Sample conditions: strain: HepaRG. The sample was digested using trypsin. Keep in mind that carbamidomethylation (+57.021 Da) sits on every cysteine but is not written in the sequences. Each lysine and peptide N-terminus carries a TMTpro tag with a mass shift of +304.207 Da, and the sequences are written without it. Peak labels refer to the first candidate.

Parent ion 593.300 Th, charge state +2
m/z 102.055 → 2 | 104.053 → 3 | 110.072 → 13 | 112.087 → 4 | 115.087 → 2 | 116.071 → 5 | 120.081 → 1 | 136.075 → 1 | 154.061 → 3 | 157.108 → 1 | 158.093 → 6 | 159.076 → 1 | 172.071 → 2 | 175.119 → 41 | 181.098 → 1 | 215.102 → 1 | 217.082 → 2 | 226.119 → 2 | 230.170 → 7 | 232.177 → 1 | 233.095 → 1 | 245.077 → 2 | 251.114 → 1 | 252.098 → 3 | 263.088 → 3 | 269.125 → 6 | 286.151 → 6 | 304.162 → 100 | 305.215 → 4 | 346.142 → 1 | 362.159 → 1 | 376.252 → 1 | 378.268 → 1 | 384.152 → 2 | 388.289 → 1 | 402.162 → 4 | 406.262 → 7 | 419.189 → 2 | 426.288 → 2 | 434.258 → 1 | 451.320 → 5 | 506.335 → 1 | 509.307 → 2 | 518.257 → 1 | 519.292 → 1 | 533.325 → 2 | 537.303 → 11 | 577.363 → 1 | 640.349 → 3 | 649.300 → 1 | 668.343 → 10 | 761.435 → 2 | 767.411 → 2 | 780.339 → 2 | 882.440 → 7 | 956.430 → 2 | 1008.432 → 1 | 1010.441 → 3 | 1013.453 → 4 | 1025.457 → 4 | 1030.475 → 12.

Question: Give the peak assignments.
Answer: 175.119: y1 +R; 304.162: y2 +E; 419.189: y3 +D; 518.257: y4 +V; 649.300: y5 +M; 780.339: y6 +M; 406.262: b1 +T; 537.303: b2 +M; 668.343: b3 +M; 767.411: b4 +V; 882.440: b5 +D; 157.108: y1-H2O; 158.093: y1-NH3; 286.151: y2-H2O; 402.162: y3-NH3; 519.292: b2-H2O; 378.268: a1; 509.307: a2; 640.349: a3; 215.102: int(VD); 217.082: int(DE-CO); 245.077: int(DE); 263.088: int(MM); 346.142: int(MVD); 362.159: int(MMV); 102.055: imm E; 104.053: imm M; 112.087: imm R-NH3; 305.215: cleaved tag

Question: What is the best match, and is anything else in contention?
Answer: TMMVDER
Confidence: confident

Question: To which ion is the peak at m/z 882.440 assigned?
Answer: The peak at m/z 882.440 comes from b5, that is, the first 5 residues (TMMVD), charge 1+.

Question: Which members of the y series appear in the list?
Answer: y1, y2, y3, y4, y5 and y6.

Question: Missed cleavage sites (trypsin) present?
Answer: No site was missed.

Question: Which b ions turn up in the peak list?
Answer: b1, b2, b3, b4 and b5.